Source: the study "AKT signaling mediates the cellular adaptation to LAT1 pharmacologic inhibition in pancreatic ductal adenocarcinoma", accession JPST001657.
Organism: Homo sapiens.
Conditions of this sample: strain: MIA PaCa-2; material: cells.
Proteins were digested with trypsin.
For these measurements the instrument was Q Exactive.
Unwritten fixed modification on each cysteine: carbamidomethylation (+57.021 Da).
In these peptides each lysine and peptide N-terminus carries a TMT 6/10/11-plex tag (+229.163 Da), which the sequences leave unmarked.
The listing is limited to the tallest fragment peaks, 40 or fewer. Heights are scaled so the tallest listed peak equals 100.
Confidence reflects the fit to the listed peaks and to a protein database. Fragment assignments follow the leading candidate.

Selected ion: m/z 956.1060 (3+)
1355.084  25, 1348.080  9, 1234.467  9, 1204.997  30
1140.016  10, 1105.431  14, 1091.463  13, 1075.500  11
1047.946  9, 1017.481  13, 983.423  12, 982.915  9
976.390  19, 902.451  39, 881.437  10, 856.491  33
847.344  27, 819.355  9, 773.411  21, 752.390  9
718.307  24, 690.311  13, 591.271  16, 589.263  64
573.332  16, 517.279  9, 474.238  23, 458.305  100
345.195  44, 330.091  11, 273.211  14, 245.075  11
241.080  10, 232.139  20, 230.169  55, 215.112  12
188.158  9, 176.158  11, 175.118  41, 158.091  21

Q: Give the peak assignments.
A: 175.118 y1+; 232.139 y2+; 458.305 y4+; 573.332 y5+; 773.411 y7+; 902.451 y8+; 1017.481 y9+; 752.390 y11++; 881.437 y13++; 345.195 b1+; 474.238 b2+; 589.263 b3+; 718.307 b4+; 847.344 b5+; 976.390 b6+; 1105.431 b7+; 1234.467 b8+; 982.915 b12++; 1204.997 b16++; 158.091 y1-NH3+; 215.112 y2-NH3+; 690.311 a4+; 819.355 a5+; 245.075 internal ED; 230.169 intact tag; 983.423 b12++ isotope

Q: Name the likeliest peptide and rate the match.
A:
1. N[Deamidated]EDEEEEEEEKDEAEDLLGR (prob. 0.99)

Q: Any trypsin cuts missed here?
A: 1 found, after K11.